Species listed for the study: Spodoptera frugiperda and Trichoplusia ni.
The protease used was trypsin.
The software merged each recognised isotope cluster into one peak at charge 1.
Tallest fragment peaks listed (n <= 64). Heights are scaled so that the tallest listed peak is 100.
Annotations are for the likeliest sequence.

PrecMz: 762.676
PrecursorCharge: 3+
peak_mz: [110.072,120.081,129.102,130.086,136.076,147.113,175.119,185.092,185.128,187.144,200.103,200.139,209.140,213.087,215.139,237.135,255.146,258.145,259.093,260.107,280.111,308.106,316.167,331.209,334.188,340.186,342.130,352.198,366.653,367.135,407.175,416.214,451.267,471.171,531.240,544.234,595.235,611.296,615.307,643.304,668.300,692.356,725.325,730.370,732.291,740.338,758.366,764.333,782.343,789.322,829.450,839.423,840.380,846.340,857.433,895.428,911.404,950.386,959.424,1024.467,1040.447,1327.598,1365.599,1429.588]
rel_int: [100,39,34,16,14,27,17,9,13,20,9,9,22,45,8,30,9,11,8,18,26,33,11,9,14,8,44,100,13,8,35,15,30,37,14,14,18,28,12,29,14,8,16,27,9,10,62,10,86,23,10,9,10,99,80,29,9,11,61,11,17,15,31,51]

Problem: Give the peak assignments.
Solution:
147.113  y1+
595.235  y5+
732.291  y6+
366.653  y6++
789.322  y7+
846.340  y8+
959.424  y9+
1429.588  y13+
215.139  b2+
352.198  b3+
451.267  b4+
611.296  b5+
758.366  b6+
857.433  b7+
1327.598  b11+
129.102  y1-H2O+
130.086  y1-NH3+
258.145  y2-H2O+
416.214  y4-CH4SO+
531.240  y5-CH4SO+
668.300  y6-CH4SO+
725.325  y7-CH4SO+
782.343  y8-CH4SO+
895.428  y9-CH4SO+
1024.467  y10-CH4SO+
1365.599  y13-CH4SO+
334.188  b3-H2O+
839.423  b7-H2O+
187.144  a2+
730.370  a6+
185.092  int. PD-CO
209.140  int. HV-CO
213.087  int. PD
237.135  int. HV
259.093  int. EE
260.107  int. VC(cam)
280.111  int. C(cam)F-CO
308.106  int. C(cam)F
342.130  int. PDE
367.135  int. GGHD
407.175  int. VC(cam)F
471.171  int. PDEE
544.234  int. HVC(cam)F
110.072  imm H
120.081  imm F

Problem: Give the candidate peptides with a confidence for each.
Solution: TLHVC(cam)FVPDEEIGGHDGM(ox)EK (near certain, 99%)

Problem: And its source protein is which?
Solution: N-acyl-aliphatic-L-amino acid amidohydrolase (SFRICE_007171, A0A2H1VZW7, Spodoptera frugiperda), residues 136 to 155; it is shared, with other genes numbering 2.

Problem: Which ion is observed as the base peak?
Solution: The ion observed at m/z 110.072 is imm H. It represents the immonium ion of histidine.

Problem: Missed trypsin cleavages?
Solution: Zero missed sites.

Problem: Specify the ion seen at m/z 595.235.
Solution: m/z 595.235 is labelled y5+, which refers to the last 5 residues (DGMEK), charge 1+.